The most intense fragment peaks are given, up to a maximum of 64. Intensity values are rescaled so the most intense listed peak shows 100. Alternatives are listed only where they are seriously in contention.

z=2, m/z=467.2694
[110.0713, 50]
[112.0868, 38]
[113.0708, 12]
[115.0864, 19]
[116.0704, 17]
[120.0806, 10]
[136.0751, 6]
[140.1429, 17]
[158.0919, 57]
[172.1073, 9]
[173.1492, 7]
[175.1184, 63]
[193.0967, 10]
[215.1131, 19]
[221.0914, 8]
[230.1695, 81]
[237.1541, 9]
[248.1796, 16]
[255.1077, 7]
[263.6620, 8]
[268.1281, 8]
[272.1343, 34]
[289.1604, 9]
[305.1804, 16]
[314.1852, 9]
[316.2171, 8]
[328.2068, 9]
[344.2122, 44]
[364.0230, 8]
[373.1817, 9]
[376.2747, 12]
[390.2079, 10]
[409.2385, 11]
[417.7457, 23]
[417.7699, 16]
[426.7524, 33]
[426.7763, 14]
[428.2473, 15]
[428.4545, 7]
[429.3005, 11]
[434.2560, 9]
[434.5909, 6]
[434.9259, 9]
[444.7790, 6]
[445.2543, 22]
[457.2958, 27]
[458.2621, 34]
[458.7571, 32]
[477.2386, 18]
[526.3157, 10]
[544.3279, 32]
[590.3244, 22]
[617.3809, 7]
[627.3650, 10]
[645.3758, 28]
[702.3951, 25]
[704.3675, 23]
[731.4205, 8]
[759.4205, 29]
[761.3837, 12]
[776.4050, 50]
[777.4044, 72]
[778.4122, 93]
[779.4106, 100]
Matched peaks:
- 175.1184: y1 +R
- 289.1604: y3 +GG
- 390.2079: y4 +T
- 477.2386: y5 +S
- 590.3244: y6 +L
- 344.2122: b1 +(tmt)-N
- 457.2958: b2 +L
- 544.3279: b3 +S
- 645.3758: b4 +T
- 702.3951: b5 +G
- 759.4205: b6 +G
- 158.0919: y1-NH3
- 215.1131: y2-NH3
- 272.1343: y3-NH3
- 373.1817: y4-NH3
- 526.3157: b3-H2O
- 627.3650: b4-H2O
- 316.2171: a1
- 429.3005: a2
- 617.3809: a4
- 731.4205: a6
- 458.2621: parent-H2O^2
- 458.7571: parent-NH3^2
- 112.0868: imm. R-NH3
- 230.1695: whole tag
Match: (tmt)-NLSTGGR
How sure: 99%
Could also be: n/a
Modified residues: a TMT 6/10/11-plex tag on the N-terminus; Bond coverage: 6 of 6

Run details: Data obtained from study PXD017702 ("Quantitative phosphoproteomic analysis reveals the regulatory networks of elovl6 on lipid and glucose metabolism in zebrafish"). The origin of the sample is Danio rerio. Peptides were generated by digestion with trypsin. The mass spectrometer used was Q Exactive Plus, with HCD as the fragmentation method.